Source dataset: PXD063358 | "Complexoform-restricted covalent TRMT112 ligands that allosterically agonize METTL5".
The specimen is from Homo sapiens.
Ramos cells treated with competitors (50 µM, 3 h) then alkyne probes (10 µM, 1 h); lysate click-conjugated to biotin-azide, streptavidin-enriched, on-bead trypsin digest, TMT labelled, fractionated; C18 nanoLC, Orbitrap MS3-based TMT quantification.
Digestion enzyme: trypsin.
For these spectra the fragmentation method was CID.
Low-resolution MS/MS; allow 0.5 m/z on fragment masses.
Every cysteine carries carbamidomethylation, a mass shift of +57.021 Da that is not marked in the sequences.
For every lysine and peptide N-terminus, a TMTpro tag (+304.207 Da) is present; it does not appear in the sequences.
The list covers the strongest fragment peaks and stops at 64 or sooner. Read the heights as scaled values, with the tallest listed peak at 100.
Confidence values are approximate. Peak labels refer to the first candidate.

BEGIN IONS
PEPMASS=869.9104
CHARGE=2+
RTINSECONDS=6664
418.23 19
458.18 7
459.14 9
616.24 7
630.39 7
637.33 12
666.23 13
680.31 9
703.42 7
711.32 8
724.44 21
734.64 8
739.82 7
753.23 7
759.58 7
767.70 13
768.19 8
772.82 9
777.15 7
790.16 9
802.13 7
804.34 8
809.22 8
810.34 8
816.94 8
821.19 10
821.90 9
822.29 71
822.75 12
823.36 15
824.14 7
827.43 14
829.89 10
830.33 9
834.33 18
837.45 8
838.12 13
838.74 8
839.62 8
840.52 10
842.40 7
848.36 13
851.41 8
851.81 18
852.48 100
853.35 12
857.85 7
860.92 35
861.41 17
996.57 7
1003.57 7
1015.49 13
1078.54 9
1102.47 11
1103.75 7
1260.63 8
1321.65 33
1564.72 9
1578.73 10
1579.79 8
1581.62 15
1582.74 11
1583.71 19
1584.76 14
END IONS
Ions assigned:
m/z 418.23: y3 +QDR
m/z 1015.49: y8
m/z 1102.47: y9 +S
m/z 1260.63: y11 +SA
m/z 637.33: b4
m/z 724.44: b5 +S
m/z 1078.54: b8 +PQE
m/z 1321.65: b10 +QD
m/z 1564.72: b12 +QD
m/z 860.92: precursor-H2O^2
Proposed sequence: SSSASPQEQDQDR (very strong, 99%)
Mods: only the fixed ones
Formula: C62[13C]7H112N20[15N]2O30
Monoisotopic mass: 1737.8090 Da
Mass error: -1.6 ppm
Explained intensity: 20%
Backbone bonds with an ion: 6 of 12
Organism: Homo sapiens
Precursor neutral mass: 1737.806 Da